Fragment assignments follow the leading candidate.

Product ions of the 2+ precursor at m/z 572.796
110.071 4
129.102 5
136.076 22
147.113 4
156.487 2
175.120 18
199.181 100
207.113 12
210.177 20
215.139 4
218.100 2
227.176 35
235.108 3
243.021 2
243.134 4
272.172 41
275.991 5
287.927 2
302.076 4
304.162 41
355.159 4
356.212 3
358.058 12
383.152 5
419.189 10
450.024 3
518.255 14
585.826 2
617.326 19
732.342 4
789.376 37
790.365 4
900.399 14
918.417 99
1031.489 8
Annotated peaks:
y1 175.120
y2 304.162
y3 419.189
y4 518.255
y5 617.326
y6 732.342
y7 789.376
y8 918.417
y9 1031.489
b2 227.176
b3 356.212
y8-H2O 900.399
a2 199.181
int(IE-CO) 215.139
int(IE) 243.134
What it could be:
1. LIEGDVVDER | 0.99
Elemental formula: C48H81N13O19 | Monoisotopic mass: 1143.5772 Da | Share of listed intensity explained: 72% | Bond coverage: 9 of 9 | Precursor neutral mass: 1143.577 Da | Residues whose order the peaks leave open: none

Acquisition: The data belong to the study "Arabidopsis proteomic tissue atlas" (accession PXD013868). The sample comes from Arabidopsis thaliana. Sample details: strain: Columbia-0; genotype: wild type. Digestion of the proteins employed trypsin. For these measurements the instrument was Q Exactive HF and fragmentation was done by HCD.